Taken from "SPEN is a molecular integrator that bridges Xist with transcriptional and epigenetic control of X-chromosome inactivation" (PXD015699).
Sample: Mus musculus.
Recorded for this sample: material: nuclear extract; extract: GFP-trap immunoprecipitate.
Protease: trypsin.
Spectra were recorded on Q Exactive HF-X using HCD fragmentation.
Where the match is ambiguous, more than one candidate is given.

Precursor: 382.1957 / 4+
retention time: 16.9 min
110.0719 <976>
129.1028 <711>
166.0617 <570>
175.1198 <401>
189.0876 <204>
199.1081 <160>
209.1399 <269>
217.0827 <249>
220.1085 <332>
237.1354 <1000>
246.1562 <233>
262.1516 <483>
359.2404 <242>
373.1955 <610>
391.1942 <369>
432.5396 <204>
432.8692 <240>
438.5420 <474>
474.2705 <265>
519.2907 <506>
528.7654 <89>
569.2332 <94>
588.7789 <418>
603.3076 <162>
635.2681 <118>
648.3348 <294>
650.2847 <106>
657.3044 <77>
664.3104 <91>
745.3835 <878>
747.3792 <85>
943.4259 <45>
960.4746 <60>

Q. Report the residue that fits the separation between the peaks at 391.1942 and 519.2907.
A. The separation is 128.0965, consistent with lysine (K) at residue mass 128.0950.

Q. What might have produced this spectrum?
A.
1) IVHSESQPEKESR: near certain, 99%

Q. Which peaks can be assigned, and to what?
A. 175.1198: y(1) +R, 262.1516: y(2) +S, 391.1942: y(3) +E, 519.2907: y(4) +K, 648.3348: y(5) +E, 745.3835: y(6) +P, 373.1955: y(6)^2, 960.4746: y(8) +SQ, 588.7789: y(10)^2 +SE, 657.3044: y(11)^2 +H, 438.5420: y(11)^3, 189.0876: int(SE-CO), 209.1399: int(VH-CO), 217.0827: int(SE), 237.1354: int(VH), 110.0719: Imm-H

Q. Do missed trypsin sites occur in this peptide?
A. Missed after K10; count 1.